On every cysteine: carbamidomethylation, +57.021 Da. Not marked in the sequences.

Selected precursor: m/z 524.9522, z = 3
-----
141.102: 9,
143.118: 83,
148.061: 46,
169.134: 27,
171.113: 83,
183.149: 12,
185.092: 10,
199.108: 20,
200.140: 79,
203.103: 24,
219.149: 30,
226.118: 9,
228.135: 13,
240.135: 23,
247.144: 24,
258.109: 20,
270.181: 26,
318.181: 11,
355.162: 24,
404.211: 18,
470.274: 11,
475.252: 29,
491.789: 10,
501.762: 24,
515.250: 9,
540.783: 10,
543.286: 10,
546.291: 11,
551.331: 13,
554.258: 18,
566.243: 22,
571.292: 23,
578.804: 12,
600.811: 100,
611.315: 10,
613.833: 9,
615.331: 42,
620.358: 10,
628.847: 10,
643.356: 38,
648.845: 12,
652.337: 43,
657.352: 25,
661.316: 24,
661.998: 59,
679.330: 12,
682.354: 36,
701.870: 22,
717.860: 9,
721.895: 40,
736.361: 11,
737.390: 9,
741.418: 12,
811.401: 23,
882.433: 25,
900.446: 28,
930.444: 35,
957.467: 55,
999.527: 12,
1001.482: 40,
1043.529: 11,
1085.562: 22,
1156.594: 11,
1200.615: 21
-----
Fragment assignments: 404.21 -> y4; 475.25 -> y5 +A; 546.29 -> y6 +A; 661.32 -> y7 +D; 900.45 -> y10 +PAA; 957.47 -> y11 +G; 1085.56 -> y12 +K; 543.29 -> y12^2+; 1156.59 -> y13 +A; 578.80 -> y13^2+; 652.34 -> y14^2+ +F; 701.87 -> y15^2+ +V; 737.39 -> y16^2+ +A; 171.11 -> b2 +VA; 270.18 -> b3 +V; 258.11 -> y3-H2O; 882.43 -> y10-H2O; 470.27 -> b5-H2O; 143.12 -> a2; 226.12 -> int(GPA); 240.14 -> int(PAA); 318.18 -> int(AVF); 355.16 -> int(PAAD)
Leading candidate: VAVFAKGPAADAAKEAG (99%)
Modified residues: none; Elemental formula: C70H113N19O22; Precursor error: +2.5 ppm; Bond coverage: 11 of 16; Protein: Large ribosomal subunit protein uL1 (rplA, Q2A1M4); Observed mass: 1571.835 Da; Order not fixed by the main ion series: P8-A10, K14-G17

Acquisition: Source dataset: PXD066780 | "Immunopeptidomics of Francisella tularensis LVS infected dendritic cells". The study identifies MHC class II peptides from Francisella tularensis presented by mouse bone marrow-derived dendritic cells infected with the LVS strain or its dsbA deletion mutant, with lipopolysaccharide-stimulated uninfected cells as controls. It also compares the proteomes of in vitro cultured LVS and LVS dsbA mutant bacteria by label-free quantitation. Enzyme field: none; sample not digested. What were the spectra measured on? Q Exactive.